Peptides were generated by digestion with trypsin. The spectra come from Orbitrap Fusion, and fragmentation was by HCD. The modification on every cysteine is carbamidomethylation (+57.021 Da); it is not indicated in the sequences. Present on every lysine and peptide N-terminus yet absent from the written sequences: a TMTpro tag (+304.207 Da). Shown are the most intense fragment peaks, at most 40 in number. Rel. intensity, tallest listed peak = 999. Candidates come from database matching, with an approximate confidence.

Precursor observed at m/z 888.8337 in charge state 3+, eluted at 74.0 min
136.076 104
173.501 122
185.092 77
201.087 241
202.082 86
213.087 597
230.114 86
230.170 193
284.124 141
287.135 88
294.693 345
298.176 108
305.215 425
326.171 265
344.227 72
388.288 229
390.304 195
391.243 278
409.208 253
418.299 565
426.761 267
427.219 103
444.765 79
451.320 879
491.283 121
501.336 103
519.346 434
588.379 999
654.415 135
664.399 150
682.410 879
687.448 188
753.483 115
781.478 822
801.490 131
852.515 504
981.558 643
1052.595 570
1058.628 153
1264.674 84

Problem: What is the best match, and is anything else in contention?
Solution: LTYVAEAPDLTQGLSNVHK
How sure: 0.99

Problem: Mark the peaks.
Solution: 451.32 is y1, 588.38 is y2, 294.69 is y2^2+, 687.45 is y3, 344.23 is y3^2+, 801.49 is y4, 444.77 is y5^2+, 1058.63 is y7, 418.30 is b1, 519.35 is b2, 682.41 is b3, 781.48 is b4, 852.52 is b5, 981.56 is b6, 1052.60 is b7, 1264.67 is b9, 501.34 is b2-H2O, 664.40 is b3-H2O, 390.30 is a1, 654.42 is a3, 753.48 is a4, 185.09 is internal PD-CO, 201.09 is internal AE, 202.08 is internal SN, 213.09 is internal PD, 230.11 is internal TQ, 284.12 is internal APD, 287.14 is internal TQG, 326.17 is internal PDL, 427.22 is internal PDLT, 136.08 is Y immonium, 305.22 is tag ion

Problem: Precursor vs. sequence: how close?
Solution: The calculated m/z equals 888.8333; accordingly, the error equals +0.5 ppm.

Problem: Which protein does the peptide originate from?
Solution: Nitric oxide synthase 1 (Nos1, P29476), residues 971 to 989; the same sequence is also encoded elsewhere (other genes: 1).

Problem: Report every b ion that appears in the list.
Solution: b1, b2, b3, b4, b5, b6, b7 and b9.

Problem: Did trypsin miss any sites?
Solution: No.